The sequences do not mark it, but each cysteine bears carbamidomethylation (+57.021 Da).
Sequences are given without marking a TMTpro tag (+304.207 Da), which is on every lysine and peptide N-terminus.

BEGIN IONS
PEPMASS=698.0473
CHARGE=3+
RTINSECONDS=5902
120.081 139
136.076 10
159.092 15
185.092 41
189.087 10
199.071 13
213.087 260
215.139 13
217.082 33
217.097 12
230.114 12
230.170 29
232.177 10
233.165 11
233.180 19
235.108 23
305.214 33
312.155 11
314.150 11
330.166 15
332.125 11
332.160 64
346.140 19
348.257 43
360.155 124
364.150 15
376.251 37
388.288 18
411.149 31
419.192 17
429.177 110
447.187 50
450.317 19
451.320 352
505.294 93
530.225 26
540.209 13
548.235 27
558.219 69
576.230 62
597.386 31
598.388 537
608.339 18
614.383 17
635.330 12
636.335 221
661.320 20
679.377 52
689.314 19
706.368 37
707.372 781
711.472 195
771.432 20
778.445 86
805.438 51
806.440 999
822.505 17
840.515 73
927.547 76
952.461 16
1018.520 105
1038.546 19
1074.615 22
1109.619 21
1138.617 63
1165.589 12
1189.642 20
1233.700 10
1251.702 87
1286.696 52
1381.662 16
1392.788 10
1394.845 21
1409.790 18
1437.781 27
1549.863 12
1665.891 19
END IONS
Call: AEMAVPDFSELFK (confidence 0.99)
Mods: only the fixed ones; Monoisotopic mass: 2091.1208 Da; Residues whose order the peaks leave open: none
Explained peaks: [(806.440, "b5"), (707.372, "b4"), (598.388, "y2"), (451.320, "y1"), (213.087, "internal PD"), (636.335, "b3"), (711.472, "y3"), (120.081, "immonium F"), (360.155, "internal PDF"), (1018.520, "b7"), (505.294, "b2"), (778.445, "a5"), (927.547, "y5"), (840.515, "y4"), (576.230, "internal PDFSE"), (1286.696, "y8"), (679.377, "a4"), (447.187, "internal PDFS"), (348.257, "a1"), (185.092, "internal PD-CO"), (376.251, "b1"), (217.082, "internal SE"), (305.214, "intact tag"), (235.108, "internal FS"), (1074.615, "y6"), (1189.642, "y7"), (346.140, "internal FSE-H2O"), (689.314, "internal PDFSEL"), (608.339, "a3"), (822.505, "y4-H2O"), (1381.662, "b10"), (364.150, "internal FSE"), (330.166, "internal SEL"), (199.071, "internal SE-H2O"), (217.097, "internal FS-H2O"), (1165.589, "b8"), (332.125, "internal EMA"), (312.155, "internal VPD"), (189.087, "internal SE-CO")]

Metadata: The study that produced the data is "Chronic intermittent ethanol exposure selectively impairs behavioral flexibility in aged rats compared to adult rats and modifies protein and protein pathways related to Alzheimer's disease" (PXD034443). Taxon: Rattus norvegicus. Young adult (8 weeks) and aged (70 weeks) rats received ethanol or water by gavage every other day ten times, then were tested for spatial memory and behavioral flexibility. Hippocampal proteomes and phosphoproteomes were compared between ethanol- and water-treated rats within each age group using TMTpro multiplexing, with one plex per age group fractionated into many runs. The sample: material: hippocampus; time: aged (70 weeks old at start); tmt mix: ethanol gavage and water gavage rats; fraction: 8. Digestion: trypsin. Spectra from Q Exactive HF.